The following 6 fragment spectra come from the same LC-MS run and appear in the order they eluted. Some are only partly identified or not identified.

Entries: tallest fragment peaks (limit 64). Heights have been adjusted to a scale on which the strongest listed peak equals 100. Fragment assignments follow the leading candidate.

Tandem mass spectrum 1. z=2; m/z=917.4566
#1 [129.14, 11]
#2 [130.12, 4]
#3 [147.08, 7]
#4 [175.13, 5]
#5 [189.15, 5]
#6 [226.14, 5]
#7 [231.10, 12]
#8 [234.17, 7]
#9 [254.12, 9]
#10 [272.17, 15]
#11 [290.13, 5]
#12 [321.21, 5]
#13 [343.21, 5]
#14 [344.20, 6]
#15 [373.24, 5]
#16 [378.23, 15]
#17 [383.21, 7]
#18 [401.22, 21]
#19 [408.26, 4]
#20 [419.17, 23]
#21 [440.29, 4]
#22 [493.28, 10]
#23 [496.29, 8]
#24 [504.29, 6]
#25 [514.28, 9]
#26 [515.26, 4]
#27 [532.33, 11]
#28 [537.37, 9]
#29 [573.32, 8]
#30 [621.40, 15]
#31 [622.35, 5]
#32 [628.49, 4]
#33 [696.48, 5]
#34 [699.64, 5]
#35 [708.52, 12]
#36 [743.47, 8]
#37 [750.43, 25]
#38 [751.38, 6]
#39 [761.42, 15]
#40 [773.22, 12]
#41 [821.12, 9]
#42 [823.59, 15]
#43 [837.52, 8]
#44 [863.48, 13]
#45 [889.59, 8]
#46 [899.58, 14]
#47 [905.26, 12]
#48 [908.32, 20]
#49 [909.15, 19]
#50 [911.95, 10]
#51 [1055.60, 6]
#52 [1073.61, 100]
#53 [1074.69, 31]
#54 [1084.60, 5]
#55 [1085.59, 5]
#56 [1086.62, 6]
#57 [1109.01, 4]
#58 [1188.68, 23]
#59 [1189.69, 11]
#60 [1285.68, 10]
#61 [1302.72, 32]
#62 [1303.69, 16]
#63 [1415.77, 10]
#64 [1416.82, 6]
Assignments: y1 +K (147.08) | y2 +S (234.17) | y3 +S (321.21) | y4 +G (378.23) | y5 +N(+0.98) (493.28) | y6 +K (621.40) | y7 +E (750.43) | y8 +I (863.48) | y10 +PL (1073.61) | y10(2+) (537.37) | y11 +D (1188.68) | y12 +N (1302.72) | y13 +L (1415.77) | y13(2+) (708.52) | y14(2+) +E (773.22) | y15(2+) +T (823.59) | b2 +ST (189.15) | b3 +T (290.13) | b4 +E (419.17) | b5 +L (532.33) | b7 +ND (761.42) | b10 +PLI (1084.60) | y1-18 (129.14) | y10-18 (1055.60) | y12-17 (1285.68) | b3-18 (272.17) | b4-18 (401.22) | b5-18 (514.28) | b6-18 (628.49) | b7-18 (743.47) | a5 (504.29) | precursor-18(2+) (908.32) | y6 isotope (622.35) | y7 isotope (751.38) | y10 isotope (1074.69) | y11 isotope (1189.69) | y12 isotope (1303.69) | y13 isotope (1416.82)
Ranked matches:
1) STTELNDPLIEKN(+0.98)GSSK: secure, 99%
Chemical formula: C76H128N20O32; Bonds covered: 14 of 16; Protein match: LIM domain only 7 (Lmo7, A0AAQ4VMW3); Residues the ladder does not order: S1-T2, P8-L9

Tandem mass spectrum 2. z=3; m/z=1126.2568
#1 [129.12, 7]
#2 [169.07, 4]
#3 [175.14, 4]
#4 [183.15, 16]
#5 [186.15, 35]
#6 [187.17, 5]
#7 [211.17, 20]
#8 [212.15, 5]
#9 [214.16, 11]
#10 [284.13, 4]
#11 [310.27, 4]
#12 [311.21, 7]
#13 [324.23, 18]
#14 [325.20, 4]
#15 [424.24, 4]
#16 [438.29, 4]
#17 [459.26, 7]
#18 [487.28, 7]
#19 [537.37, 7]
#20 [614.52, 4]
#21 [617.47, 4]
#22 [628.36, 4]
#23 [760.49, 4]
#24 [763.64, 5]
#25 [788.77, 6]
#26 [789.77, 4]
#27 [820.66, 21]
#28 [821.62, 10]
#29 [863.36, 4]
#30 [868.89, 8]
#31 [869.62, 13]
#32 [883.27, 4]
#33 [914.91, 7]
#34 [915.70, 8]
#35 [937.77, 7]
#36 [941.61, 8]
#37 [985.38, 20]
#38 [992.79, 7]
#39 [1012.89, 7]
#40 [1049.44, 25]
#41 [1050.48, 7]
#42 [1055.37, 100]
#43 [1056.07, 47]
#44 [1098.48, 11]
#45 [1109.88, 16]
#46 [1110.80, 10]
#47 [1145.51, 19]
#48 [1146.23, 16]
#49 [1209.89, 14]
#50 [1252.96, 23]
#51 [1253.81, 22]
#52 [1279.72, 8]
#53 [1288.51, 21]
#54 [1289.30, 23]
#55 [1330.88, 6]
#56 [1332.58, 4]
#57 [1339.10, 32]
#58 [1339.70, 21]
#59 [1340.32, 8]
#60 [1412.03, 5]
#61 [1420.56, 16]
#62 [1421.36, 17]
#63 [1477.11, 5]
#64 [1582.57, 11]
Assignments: y2 +YK (310.27) | y13(2+) (763.64) | y15(2+) +PD (869.62) | y19(2+) (1109.88) | y20(2+) +A (1145.51) | y21(2+) +Q (1209.89) | y22(2+) +S (1252.96) | y23(2+) +A (1288.51) | y24(2+) +T (1339.10) | y25(2+) +Y (1420.56) | y26(2+) +L (1477.11) | y26(3+) (985.38) | y28(2+) +PI (1582.57) | y28(3+) (1055.37) | b2 +NV (214.16) | b3 +P (311.21) | b4 +I (424.24) | b5 +L (537.37) | b15(2+) (820.66) | b16(2+) +P (868.89) | b26(2+) (1421.36) | y1-18 (129.12) | y23-18(2+) (1279.72) | a2 (186.15) | y28-18(3+) or y18-18(2+) (1049.44)
Ranked matches:
1) NVPILYTASQACLQHPDVAAYKAN(+0.98)RDLIYK: uncertain, 50%
2) NVPILYTASQACLQ(+0.98)HPDVAAYKANRDLIYK: outside chance, 25%
3) NVPILYTASQACLQHPDVAAYKANRDLIYK selected as M+1: outside chance, 10%
4) NVPILYTASQ(+0.98)ACLQHPDVAAYKANRDLIYK: outside chance, 5%
Protein match: Catenin alpha-1 (Ctnna1, P26231)

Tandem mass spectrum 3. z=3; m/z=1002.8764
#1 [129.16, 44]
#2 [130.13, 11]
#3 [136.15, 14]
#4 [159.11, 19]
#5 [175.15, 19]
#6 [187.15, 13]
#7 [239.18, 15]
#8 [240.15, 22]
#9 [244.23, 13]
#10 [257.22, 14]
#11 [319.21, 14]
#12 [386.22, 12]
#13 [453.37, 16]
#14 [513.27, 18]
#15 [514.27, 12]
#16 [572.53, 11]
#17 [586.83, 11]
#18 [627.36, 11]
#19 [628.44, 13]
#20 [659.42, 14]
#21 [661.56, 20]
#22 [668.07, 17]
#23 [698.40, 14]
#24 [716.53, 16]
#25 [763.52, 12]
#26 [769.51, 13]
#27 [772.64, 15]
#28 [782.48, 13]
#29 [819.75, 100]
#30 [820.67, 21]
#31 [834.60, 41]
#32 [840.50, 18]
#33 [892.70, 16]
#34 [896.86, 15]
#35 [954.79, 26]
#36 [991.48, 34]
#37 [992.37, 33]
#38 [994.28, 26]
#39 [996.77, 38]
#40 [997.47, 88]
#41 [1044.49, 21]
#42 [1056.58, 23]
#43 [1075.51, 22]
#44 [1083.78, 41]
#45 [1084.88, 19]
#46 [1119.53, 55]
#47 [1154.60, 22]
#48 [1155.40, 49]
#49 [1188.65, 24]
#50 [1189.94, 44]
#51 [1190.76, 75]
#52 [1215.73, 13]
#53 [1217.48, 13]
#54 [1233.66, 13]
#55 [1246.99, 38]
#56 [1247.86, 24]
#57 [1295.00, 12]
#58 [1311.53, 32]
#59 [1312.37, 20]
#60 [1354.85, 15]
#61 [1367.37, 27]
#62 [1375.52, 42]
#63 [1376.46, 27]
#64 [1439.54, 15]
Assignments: y1 +R (175.15) | y3 +GS (319.21) | y6 +QLV (659.42) | y7 +L (772.64) | y9 +HF (1056.58) | y16(2+) (991.48) | y18(2+) +AL (1083.78) | y19(2+) +A (1119.53) | y20(2+) +A (1154.60) | y21(2+) +A (1189.94) | y22(2+) +L (1246.99) | y23(2+) +E (1311.53) | y24(2+) +Q (1375.52) | y25(2+) +Q (1439.54) | b2 +KQ (257.22) | b2(2+) (129.16) | b5 +QEL (627.36) | b6 +A (698.40) | b7 +A (769.51) | b8 +A (840.50) | b18(2+) (1044.49) | b22(2+) (1295.00) | b23(3+) +V (896.86) | y2-18 (244.23) | b2-18 (239.18) | b2-17 (240.15) | y5-18 or b10(2+) (513.27) | y11(2+) or y16(3+) (661.56) | precursor-18(3+) (996.77) | Y immonium (136.15)
Ranked matches:
1) KQQELAAAALYQQLQHQHFLQLVGSR selected as M+1: probable, 90%
Chemical formula: C134H213N41O38; Bonds covered: 16 of 25; Protein match: GRB10-interacting GYF protein 1 (Gigyf1, Q99MR1); Residues the ladder does not order: A9-L10, Y11-Q17, Q21-L22, G24-S25

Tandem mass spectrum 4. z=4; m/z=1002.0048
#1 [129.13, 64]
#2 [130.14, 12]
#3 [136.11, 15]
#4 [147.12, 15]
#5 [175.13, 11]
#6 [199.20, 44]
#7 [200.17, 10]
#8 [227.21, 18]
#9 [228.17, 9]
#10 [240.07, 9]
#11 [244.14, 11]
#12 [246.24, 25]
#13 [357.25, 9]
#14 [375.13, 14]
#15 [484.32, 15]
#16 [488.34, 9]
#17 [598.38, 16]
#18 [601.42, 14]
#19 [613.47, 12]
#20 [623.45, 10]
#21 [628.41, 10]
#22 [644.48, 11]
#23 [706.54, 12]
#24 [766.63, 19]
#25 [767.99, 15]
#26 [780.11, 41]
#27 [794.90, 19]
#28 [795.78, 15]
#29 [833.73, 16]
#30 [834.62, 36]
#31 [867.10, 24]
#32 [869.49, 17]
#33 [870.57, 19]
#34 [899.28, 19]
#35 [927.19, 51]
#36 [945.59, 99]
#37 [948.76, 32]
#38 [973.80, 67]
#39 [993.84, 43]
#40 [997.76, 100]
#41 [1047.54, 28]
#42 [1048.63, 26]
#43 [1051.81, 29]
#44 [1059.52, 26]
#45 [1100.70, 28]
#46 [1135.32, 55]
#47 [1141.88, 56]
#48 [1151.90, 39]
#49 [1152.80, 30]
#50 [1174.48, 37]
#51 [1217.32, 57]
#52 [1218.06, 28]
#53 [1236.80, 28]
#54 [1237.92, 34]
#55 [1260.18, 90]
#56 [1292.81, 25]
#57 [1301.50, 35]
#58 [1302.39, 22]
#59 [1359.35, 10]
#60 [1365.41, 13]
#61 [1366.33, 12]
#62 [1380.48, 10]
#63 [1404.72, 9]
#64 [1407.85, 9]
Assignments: y1 +K (147.12) | y2 +V (246.24) | y3 +E (375.13) | y4 +I (488.34) | y5 +L (601.42) | y9 (1047.54) | y12 +DNQ (1404.72) | y20(2+) (1151.90) | y23(2+) +EGL (1301.50) | y30(3+) (1174.48) | y31(3+) +E (1217.32) | y32(3+) +K (1260.18) | b2 +IL (227.21) | b4 +KE (484.32) | b5 +E (613.47) | b7 +QE (870.57) | b12(2+) (766.63) | b13(2+) +G (794.90) | b18(2+) (1051.81) | b20(3+) +VH (780.11) | b21(3+) +Y (834.62) | b27(3+) (1059.52) | b29(3+) +ID (1135.32) | y1-18 (129.13) | y3-18 (357.25) | a2 (199.20) | Y immonium (136.11)
Ranked matches:
1) ILKEEQELYQKEGLGVN(+0.98)EVHYVDNQDCIDLIEVK selected as M+1: uncertain, 40%
2) ILKEEQELYQKEGLGVNEVHYVDNQDCIDLIEVK selected as M+2: outside chance, 25%
3) ILKEEQELYQKEGLGVNEVHYVDN(+0.98)QDCIDLIEVK selected as M+1: outside chance, 20%
4) ILKEEQELYQKEGLGVNEVHYVDNQ(+0.98)DCIDLIEVK selected as M+1: outside chance, 5%
Protein match: Unconventional myosin-VI (Myo6, Q64331)

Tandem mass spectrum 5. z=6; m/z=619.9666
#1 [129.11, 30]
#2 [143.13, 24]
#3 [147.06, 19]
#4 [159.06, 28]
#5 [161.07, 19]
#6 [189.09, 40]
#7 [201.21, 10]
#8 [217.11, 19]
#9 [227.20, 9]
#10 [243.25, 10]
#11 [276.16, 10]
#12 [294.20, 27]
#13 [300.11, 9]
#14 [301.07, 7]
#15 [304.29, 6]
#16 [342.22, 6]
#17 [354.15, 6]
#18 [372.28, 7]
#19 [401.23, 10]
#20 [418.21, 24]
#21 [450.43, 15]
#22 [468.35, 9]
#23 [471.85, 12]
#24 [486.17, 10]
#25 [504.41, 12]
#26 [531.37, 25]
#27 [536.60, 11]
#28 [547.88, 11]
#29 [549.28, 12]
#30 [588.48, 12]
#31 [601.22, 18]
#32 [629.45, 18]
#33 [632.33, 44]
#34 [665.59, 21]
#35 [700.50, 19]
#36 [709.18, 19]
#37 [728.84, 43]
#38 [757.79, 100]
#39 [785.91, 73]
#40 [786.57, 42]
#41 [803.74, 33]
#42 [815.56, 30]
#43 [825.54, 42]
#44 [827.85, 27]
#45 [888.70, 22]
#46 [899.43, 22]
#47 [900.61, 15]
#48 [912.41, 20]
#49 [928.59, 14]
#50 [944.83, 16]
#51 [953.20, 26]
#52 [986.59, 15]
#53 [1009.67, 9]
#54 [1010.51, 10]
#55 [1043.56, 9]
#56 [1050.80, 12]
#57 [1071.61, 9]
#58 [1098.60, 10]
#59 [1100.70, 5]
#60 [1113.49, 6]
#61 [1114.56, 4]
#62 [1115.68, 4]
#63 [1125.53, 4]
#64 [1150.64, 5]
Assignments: y1 +K (147.06) | y2 +F (294.20) | y7(2+) (471.85) | y8 +E (1071.61) | y10(2+) +EE (665.59) | y14(2+) (888.70) | y15(2+) +E (953.20) | y17(3+) +GH (700.50) | y25(3+) (1009.67) | b2 +AS (159.06) | y1-18 (129.11) | y2-18 (276.16) | b6-18 (486.17) | b17-18(2+) (827.85) | y8(2+) or y4 (536.60)
Ranked matches:
1) ASSGNSALDVNRNESLGHEMAMLEEELRHLEFK selected as M+1: favoured, 70%
2) ASSGNSALDVNRN(+0.98)ESLGHEMAMLEEELRHLEFK: outside chance, 10%
3) ASSGNSALDVN(+0.98)RNESLGHEMAMLEEELRHLEFK: outside chance, 10%
4) ASSGN(+0.98)SALDVNRNESLGHEMAMLEEELRHLEFK: outside chance, 5%
Protein match: PDZ domain-containing protein 4 (Pdzd4, Q9QY39)

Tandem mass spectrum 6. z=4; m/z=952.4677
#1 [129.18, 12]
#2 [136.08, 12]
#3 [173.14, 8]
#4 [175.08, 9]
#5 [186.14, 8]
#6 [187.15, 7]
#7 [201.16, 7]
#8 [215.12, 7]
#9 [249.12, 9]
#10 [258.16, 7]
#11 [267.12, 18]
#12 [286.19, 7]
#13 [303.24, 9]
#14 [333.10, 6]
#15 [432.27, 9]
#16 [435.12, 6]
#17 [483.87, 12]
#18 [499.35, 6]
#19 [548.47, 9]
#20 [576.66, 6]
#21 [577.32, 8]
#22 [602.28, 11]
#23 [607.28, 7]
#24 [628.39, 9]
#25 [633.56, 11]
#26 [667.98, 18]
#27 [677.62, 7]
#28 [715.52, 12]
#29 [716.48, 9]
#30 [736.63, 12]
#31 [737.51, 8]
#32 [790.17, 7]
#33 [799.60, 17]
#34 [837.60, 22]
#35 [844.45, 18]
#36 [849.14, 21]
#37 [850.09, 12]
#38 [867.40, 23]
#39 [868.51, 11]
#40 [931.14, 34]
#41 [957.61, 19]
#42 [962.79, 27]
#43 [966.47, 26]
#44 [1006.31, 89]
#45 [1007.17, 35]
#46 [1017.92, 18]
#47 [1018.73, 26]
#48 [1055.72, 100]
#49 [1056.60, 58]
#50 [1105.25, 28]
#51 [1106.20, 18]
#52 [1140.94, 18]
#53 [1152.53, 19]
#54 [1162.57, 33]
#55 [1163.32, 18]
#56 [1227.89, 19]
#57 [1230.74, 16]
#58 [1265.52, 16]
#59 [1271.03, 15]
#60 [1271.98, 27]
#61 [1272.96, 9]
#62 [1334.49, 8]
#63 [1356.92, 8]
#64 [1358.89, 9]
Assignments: y1 +R (175.08) | y2 +Q (303.24) | y5 +GNK (602.28) | y6 +L (715.52) | y7 +E (844.45) | y8 +L (957.61) | y10 +SW (1230.74) | y12(2+) +IQ (736.63) | y14(2+) +SD (837.60) | y17(2+) +SSY (1006.31) | y18(2+) +V (1055.72) | y19(2+) +V (1105.25) | y20(2+) +N (1162.57) | y21(2+) +M (1227.89) | y22(2+) +S (1271.03) | b2 +EH (267.12) | b6 (607.28) | b8 +PY (867.40) | b9 +V (966.47) | b9(2+) (483.87) | b10(2+) +E (548.47) | b11 +G (1152.53) | b11(2+) (576.66) | b12 +L (1265.52) | b12(2+) (633.56) | b15(2+) +SMN (799.60) | b16(2+) +V (849.14) | y2-17 (286.19) | b2-18 (249.12) | Y immonium (136.08) | b8 isotope (868.51)
Ranked matches:
1) EHPVSGPYVEGLSMNVVSSYSDIQSWLELGNKQR selected as M+1: probable, 85%
Chemical formula: C167H257N45O55S; Bonds covered: 21 of 33; Protein match: Kinesin-like protein KIF14 (Kif14, L0N7N1); Residues the ladder does not order: E1-H2, P3-G6, P7-Y8, S18-Y20, S21-D22, I23-Q24, S25-W26, G30-K32

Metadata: Sampled organism(s): Mus musculus. Recorded for this sample: strain: TX1072 female embryonic stem cell line or derived clone; material: embryonic stem cell nuclear extract; extract: anti-FLAG immunoprecipitation, on-bead digest. Proteins were proteolysed with trypsin. Acquisition: HCD on Orbitrap Fusion. Fragments were measured at unit resolution, so match them within 0.5 m/z.